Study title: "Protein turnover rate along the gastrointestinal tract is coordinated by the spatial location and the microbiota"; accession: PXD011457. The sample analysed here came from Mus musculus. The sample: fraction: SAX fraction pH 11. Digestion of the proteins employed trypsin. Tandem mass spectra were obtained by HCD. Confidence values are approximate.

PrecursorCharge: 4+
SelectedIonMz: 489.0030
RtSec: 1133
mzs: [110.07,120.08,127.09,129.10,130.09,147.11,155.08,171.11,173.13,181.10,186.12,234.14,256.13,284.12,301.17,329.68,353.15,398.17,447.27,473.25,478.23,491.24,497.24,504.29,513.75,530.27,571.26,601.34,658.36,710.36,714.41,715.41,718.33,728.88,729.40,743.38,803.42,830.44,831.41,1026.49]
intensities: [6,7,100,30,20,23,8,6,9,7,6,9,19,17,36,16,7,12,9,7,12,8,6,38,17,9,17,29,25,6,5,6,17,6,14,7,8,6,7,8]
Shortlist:
#1 [+57.0215]-PENVASRSGAPTAGPGSRGK: probable, 85%
PTMs: carbamidomethylation on the N-terminus
Molecular formula: C79H133N29O29
Explained intensity: 76%
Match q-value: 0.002
Source protein: T-complex protein 1 subunit delta (Cct4, P80315)
Position in protein: 2-21
Precursor neutral mass: 1951.983 Da
Matched peaks:
147.11,y1+
447.27,y4+
504.29,y5+
601.34,y6+
301.17,y6++
658.36,y7+
329.68,y7++
729.40,y8+
830.44,y9+
728.88,y16++
155.08,b1+
284.12,b2+
398.17,b3+
497.24,b4+
478.23,b9++
1026.49,b10+
513.75,b10++
129.10,y1-H2O+
130.09,y1-NH3+
186.12,y2-H2O+
127.09,a1+
256.13,a2+
171.11,internal-VA